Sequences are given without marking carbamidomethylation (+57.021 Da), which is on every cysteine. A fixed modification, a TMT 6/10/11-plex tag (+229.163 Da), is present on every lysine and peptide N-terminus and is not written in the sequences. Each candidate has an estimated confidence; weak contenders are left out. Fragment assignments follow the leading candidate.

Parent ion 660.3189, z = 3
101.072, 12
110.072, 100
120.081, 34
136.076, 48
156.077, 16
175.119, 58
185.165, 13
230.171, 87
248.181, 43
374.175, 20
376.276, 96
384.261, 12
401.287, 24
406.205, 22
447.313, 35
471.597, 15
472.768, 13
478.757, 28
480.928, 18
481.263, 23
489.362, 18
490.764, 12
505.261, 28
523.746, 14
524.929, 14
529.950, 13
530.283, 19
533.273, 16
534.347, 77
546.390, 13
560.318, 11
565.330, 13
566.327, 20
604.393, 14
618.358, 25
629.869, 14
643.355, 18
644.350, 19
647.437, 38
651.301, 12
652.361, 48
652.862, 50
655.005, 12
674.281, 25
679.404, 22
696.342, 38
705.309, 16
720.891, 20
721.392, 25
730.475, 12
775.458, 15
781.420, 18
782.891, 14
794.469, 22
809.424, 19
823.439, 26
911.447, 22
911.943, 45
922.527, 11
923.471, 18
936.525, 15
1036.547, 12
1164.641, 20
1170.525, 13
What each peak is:
m/z 175.119: y1 +R
m/z 406.205: y4 +SGS
m/z 618.358: y6 +IV
m/z 781.420: y7 +Y
m/z 1170.525: y11
m/z 533.273: b3 +SES
m/z 696.342: b4 +Y
m/z 809.424: b5 +I
m/z 923.471: b7 +GG
m/z 136.076: immonium Y
m/z 230.171: cleaved tag
Best hit: SESYIGGDCYIVSGSR (99%)
Mods: only the fixed ones | Molecular formula: C81[13C]4H132N21[15N]O30S | Calculated mass: 1977.9305 Da | Share of listed intensity explained: 22% | Bond coverage: 8 of 15 | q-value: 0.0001 | Protein: Neurobeachin (Nbea, A0A8I6AP41) | Protein positions: 2739-2754 | Stretches of unproven order: S1-S3, D8-C9, I11-V12, S13-S15

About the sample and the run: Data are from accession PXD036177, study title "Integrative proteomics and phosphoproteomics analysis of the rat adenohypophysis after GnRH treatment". Sampled organism(s): Rattus norvegicus. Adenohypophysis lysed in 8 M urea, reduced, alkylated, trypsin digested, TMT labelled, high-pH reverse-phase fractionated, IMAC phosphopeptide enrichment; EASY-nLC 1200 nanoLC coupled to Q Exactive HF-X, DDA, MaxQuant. Experimental condition: material: adenohypophysis; multiplexed conditions: negative control and GnRH (gonadorelin) treated. Protease used: trypsin. How were the ions fragmented? By HCD.